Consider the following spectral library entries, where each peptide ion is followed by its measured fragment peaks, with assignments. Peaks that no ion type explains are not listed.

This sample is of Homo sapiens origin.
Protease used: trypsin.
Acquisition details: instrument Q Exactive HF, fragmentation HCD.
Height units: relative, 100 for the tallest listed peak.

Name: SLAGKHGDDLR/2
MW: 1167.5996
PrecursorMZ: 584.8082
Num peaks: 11
173.129 77 a2
175.119 35 y1
201.123 50 b2
288.203 100 y2
403.230 15 y3
575.278 25 y5
576.325 18 b6-H2O
712.339 62 y6
881.411 26 b9
897.458 16 y8
968.498 23 y9
Reliability: 0.99

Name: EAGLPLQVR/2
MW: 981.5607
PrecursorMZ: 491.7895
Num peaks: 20
129.066 2 int AG
158.093 4 y1-NH3
173.092 12 a2
175.119 12 y1
183.077 26 b2-H2O
183.149 7 int LP-CO
201.087 5 b2
211.144 4 int LP
228.134 2 int QV
240.098 4 b3-H2O
258.109 15 b3
274.188 3 y2
306.695 3 y5^2+
339.203 10 int PLQ
402.247 9 y3
515.330 9 y4
595.353 7 y5-NH3
612.383 100 y5
725.467 2 y6
782.489 13 y7
Reliability: 0.99